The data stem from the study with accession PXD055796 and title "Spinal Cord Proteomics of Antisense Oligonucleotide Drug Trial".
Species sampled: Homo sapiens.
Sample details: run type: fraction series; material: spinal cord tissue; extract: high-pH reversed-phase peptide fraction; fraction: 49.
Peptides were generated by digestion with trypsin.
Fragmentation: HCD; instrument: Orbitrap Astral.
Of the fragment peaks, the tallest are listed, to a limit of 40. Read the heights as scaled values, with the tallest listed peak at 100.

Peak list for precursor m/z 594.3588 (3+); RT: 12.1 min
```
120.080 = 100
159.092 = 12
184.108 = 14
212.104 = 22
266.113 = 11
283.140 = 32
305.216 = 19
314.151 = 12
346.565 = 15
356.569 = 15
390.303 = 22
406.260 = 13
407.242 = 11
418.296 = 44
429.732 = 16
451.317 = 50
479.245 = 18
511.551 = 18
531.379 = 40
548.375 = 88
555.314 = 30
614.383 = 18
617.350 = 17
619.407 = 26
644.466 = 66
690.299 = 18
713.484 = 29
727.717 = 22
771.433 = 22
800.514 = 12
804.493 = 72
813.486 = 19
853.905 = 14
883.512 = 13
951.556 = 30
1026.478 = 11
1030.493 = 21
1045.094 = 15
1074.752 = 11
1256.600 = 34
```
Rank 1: [TMTpro]-ILIC[Carbamidomethyl]FPNAPK[TMTpro] (near certain, 99%)
Modifications: a TMTpro tag on the N-terminus, carbamidomethylation on C4 and a TMTpro tag on K10; Formula: C71[13C]14H139N15[15N]4O19S; Explained intensity: 58%; Protein: Protein phosphatase 1A (PPM1A, P35813); Protein's organism: Homo sapiens
Labelled peaks:
120.080  immonium F
184.108  int. PN-CO
212.104  int. PN
283.140  int. PNA
390.303  a1
407.242  y5-NH3²⁺
418.296  b1
451.317  y1
531.379  b2
548.375  y2
619.407  y3
644.466  b3
804.493  b4
951.556  b5